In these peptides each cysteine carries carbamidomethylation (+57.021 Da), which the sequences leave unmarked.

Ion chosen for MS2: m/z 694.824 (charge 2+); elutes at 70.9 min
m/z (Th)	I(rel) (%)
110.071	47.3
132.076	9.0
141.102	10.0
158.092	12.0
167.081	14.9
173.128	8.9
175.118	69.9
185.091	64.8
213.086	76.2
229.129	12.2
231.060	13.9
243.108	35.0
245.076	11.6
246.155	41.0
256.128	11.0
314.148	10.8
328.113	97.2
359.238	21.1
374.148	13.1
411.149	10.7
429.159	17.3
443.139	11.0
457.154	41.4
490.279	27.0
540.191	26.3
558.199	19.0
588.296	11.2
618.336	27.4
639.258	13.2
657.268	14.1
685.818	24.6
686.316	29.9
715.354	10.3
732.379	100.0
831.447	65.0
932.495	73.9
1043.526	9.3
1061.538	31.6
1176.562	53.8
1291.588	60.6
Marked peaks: 175.118: y1 +R, 246.155: y2 +A, 359.238: y3 +I, 490.279: y4 +M, 618.336: y5 +Q, 732.379: y6 +N, 831.447: y7 +V, 932.495: y8 +T, 1061.538: y9 +E, 1176.562: y10 +D, 1291.588: y11 +D, 213.086: b2 +PD, 328.113: b3 +D, 457.154: b4 +E, 558.199: b5 +T, 657.268: b6 +V, 158.092: y1-NH3, 229.129: y2-NH3, 715.354: y6-NH3, 1043.526: y9-H2O, 540.191: b5-H2O, 639.258: b6-H2O, 185.091: a2, 429.159: a4, 685.818: precursor-H2O++, 686.316: precursor-NH3++, 231.060: DD internal, 243.108: NQ internal, 245.076: DE internal, 374.148: NQM internal
Call: PDDETVNQMIAR
Posterior probability: 99%
Molecular formula: C56H93N17O22S | Monoisotopic mass: 1387.6402 Da | Bond coverage: 11 of 11 | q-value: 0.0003

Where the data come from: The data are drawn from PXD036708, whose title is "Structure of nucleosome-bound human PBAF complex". The sample under study is from Homo sapiens. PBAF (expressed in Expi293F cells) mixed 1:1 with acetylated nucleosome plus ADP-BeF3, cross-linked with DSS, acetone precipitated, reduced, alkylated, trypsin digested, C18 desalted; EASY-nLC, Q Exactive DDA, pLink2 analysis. Proteolysis was carried out with trypsin. Which instrument and fragmentation? Q Exactive and HCD.